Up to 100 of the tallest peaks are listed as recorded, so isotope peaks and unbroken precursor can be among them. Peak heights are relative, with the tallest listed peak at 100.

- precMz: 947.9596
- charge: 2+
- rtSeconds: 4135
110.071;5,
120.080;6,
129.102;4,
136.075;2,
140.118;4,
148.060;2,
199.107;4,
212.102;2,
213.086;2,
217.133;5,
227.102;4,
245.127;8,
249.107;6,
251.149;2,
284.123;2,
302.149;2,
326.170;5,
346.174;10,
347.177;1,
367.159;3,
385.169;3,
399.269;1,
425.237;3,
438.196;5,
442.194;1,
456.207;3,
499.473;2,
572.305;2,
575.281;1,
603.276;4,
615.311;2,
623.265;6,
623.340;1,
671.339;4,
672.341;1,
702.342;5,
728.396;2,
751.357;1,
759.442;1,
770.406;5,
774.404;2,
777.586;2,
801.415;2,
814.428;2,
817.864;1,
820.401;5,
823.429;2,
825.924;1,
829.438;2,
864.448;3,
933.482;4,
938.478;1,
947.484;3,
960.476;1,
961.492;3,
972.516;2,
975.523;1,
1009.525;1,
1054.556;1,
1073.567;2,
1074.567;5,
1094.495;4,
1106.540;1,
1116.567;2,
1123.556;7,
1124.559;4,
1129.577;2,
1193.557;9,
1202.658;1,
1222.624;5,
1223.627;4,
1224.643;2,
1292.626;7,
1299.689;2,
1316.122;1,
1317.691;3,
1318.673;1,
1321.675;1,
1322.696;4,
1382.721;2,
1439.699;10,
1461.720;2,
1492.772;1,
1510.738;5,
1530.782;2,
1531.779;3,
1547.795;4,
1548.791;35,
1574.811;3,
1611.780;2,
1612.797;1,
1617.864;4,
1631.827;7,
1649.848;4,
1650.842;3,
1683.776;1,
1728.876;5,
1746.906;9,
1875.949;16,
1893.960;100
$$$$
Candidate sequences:
#1 DPATAFVVDDLKPNTEY, firm
Modifications: none | Elemental formula: C85H127N19O30 | Calculated monoisotopic mass: 1893.8996 Da | Precursor error: +2.6 ppm | Explained intensity: 19% | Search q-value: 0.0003
Ion assignments: 120.08 [immonium F] | 136.08 [immonium Y] | 213.09 [b2] | 284.12 [b3] | 367.16 [b4-H2O] | 385.17 [b4] | 438.20 [b5-H2O] | 456.21 [b5] | 575.28 [a6] | 603.28 [b6] | 623.27 [y5] | 702.34 [b7] | 751.36 [y6] | 801.42 [b8] | 864.45 [y7] | 1094.50 [y9] | 1193.56 [y10] | 1292.63 [y11] | 1439.70 [y12] | 1510.74 [y13] | 1611.78 [y14] | 1612.80 [y14 M+1]

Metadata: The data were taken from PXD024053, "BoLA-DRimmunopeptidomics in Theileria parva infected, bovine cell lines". The sample was taken from Bos taurus. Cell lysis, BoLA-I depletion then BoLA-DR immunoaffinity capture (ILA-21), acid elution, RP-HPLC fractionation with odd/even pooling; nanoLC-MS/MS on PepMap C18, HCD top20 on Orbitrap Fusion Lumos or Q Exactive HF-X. These peptides were analyzed without prior protease digestion.